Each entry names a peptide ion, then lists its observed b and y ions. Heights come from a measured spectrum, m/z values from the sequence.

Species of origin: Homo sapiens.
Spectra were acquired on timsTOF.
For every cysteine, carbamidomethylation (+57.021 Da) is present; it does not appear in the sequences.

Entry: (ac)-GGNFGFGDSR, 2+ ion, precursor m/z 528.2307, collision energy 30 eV
{638.29, 100} [y6]
{581.27, 82} [y5]
{785.36, 52} [y7]
{271.10, 37} [b3]
{434.20, 34} [y4]
{262.15, 33} [y2]
{899.40, 22} [y8]
{475.19, 18} [b5]
{377.18, 14} [y3]
{622.26, 11} [b6]
{418.17, 10} [b4]
{881.34, 8} [b9]
{956.42, 8} [y9]

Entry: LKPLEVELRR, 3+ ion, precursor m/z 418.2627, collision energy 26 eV
{506.30, 100} [y8++]
{570.35, 62} [y9++]
{457.77, 55} [y7++]
{331.22, 27} [y2]
{242.19, 18} [b2]
{672.42, 15} [y5]
{801.46, 14} [y6]
{444.30, 8} [y3]

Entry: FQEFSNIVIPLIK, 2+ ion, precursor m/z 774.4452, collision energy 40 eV
{470.33, 100} [y4]
{682.49, 52} [y6]
{405.18, 47} [b3]
{1272.76, 30} [y11]
{583.42, 25} [y5]
{965.47, 25} [b8]
{909.61, 23} [y8]
{1401.78, 22} [b12]
{996.65, 21} [y9]
{260.20, 19} [y2]
{795.57, 16} [y7]
{1078.56, 15} [b9]
{1143.71, 15} [y10]
{866.40, 13} [b7]
{276.13, 12} [b2]
{552.25, 10} [b4]
{639.28, 10} [b5]

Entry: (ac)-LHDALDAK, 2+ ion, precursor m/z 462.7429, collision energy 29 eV
{632.33, 100} [y6]
{769.38, 77} [y7]
{517.30, 52} [y5]
{592.31, 40} [b5]
{218.15, 31} [y2]
{293.16, 27} [b2]
{446.26, 24} [y4]
{479.22, 21} [b4]
{333.18, 20} [y3]
{778.37, 18} [b7]
{408.19, 16} [b3]
{707.34, 13} [b6]

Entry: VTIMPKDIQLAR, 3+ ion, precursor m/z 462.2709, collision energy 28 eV
{470.78, 100} [y8++]
{940.56, 100} [y8]
{843.50, 85} [y7]
{536.30, 82} [y9++]
{643.37, 66} [y11++]
{422.26, 64} [y7++]
{1071.60, 44} [y9]
{715.41, 37} [y6]
{246.16, 36} [y2]
{600.38, 31} [y5]
{358.21, 28} [y6++]
{785.42, 27} [b7]
{359.24, 26} [y3]
{487.30, 24} [y4]
{592.84, 20} [y10++]
{542.30, 11} [b5]

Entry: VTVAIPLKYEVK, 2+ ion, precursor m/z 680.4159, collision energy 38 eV
{375.22, 100} [y3]
{694.45, 57} [b7]
{1159.71, 45} [y10]
{371.23, 41} [b4]
{1060.64, 27} [y9]
{876.52, 23} [y7]

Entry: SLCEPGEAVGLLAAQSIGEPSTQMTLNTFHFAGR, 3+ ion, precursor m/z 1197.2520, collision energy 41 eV
{1163.60, 100} [y10]
{361.15, 94} [b3]
{490.20, 84} [b4]
{854.42, 77} [y15++]
{1550.78, 46} [y30++]
{943.42, 44} [b9]
{1226.61, 38} [b12]

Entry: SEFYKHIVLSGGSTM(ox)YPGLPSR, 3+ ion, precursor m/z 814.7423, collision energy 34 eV
{659.84, 100} [b12++]
{602.82, 97} [b10++]
{559.31, 96} [b9++]
{502.76, 72} [b8++]
{663.31, 69} [y13++]
{562.77, 69} [y10++]
{957.46, 67} [b17++]
{1181.56, 67} [y11]
{1261.66, 67} [b11]
{453.23, 61} [b7++]
{1238.58, 56} [y12]
{1042.51, 49} [b19++]
{905.45, 37} [b7]
{908.93, 37} [b16++]
{1117.60, 36} [b9]
{1124.54, 34} [y10]
{1325.62, 34} [y13]
{1438.70, 34} [y14]
{1113.57, 25} [y20++]
{1204.64, 19} [b10]
{1004.52, 18} [b8]

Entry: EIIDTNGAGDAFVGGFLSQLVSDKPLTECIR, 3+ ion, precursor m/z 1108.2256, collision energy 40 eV
{572.29, 100} [b5]
{1426.72, 95} [y27++]
{1255.14, 92} [y23++]
{1319.17, 92} [y25++]
{1484.23, 92} [y28++]
{1016.56, 77} [y8]
{1226.63, 76} [y22++]
{814.39, 71} [b8]
{471.24, 61} [b4]
{1010.53, 59} [y18++]
{1360.64, 58} [b14]
{356.22, 55} [b3]
{888.46, 55} [y7]
{871.42, 50} [b9]
{1218.61, 50} [y10]
{243.13, 50} [b2]
{823.43, 49} [y14++]
{1060.06, 45} [y19++]
{1133.60, 45} [y20++]
{1204.55, 43} [b12]
{743.36, 42} [b7]
{982.02, 39} [y17++]
{1303.62, 39} [b13]
{791.41, 33} [y6]
{986.44, 29} [b10]
{686.34, 26} [b6]

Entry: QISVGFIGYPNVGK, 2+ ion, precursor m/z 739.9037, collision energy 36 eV
{514.30, 100} [y5]
{734.38, 93} [y7]
{417.25, 52} [y4]
{485.27, 47} [b5]
{242.15, 43} [b2]
{632.34, 42} [b6]
{847.47, 41} [y8]
{1176.60, 35} [b11]
{1051.56, 30} [y10]
{1150.63, 30} [y11]
{329.18, 28} [b3]
{745.42, 27} [b7]
{303.20, 26} [y3]
{1332.69, 25} [b13]
{994.54, 21} [y9]
{1237.66, 21} [y12]
{965.51, 19} [b9]
{428.25, 18} [b4]
{1350.74, 14} [y13]
{677.36, 11} [y6]

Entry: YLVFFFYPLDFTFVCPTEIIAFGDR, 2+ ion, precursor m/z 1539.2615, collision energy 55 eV
{347.17, 100} [y3]
{494.24, 60} [y4]
{1625.80, 51} [y14]
{1278.61, 43} [y11]
{678.36, 39} [y6]
{670.36, 37} [b5]
{1118.58, 35} [y10]
{523.29, 35} [b4]
{277.15, 31} [b2]
{565.27, 31} [y5]
{1553.77, 31} [b12]
{817.43, 30} [b6]
{980.49, 28} [b7]
{1524.75, 27} [y13]
{1021.53, 25} [y9]
{791.44, 25} [y7]
{1190.63, 24} [b9]
{376.22, 21} [b3]
{1377.68, 19} [y12]
{1305.66, 16} [b10]
{1452.72, 15} [b11]